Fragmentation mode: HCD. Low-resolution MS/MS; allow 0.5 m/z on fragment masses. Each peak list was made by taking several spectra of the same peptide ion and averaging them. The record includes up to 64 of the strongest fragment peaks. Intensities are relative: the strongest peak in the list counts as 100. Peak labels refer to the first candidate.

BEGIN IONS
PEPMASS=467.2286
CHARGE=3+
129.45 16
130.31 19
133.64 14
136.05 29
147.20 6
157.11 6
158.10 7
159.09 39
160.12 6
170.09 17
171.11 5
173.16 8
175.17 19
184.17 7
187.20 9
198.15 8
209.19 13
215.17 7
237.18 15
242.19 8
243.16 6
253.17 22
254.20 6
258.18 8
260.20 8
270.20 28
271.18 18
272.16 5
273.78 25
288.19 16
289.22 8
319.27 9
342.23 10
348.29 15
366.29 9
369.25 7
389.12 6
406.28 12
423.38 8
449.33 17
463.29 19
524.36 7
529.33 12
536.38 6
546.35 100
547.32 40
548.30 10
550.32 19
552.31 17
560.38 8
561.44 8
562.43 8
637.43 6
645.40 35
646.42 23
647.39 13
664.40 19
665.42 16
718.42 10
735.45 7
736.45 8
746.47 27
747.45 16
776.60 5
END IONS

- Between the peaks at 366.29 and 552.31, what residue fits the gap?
  Taking the difference yields 186.02, in agreement with tryptophan (W), residue mass 186.08.

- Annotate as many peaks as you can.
  159.09 is imm(W), 175.17 is y1, 209.19 is a2, 237.18 is b2, 319.27 is y3, 366.29 is b3, 406.28 is y4, 463.29 is y5, 524.36 is a4, 550.32 is y6, 552.31 is b4, 637.43 is a5, 664.40 is y7, 718.42 is b6-H2O or y8-NH3, 735.45 is y8, 736.45 is b6

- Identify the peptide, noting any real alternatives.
  * HVEWLANSGSGSR | 99%

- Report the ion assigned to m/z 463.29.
  The ion observed at m/z 463.29 is y5. It represents the last 5 residues (GSGSR), charge 1+.

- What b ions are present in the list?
  b2, b3, b4 and b6.

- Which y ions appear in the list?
  y1, y3, y4, y5, y6, y7 and y8.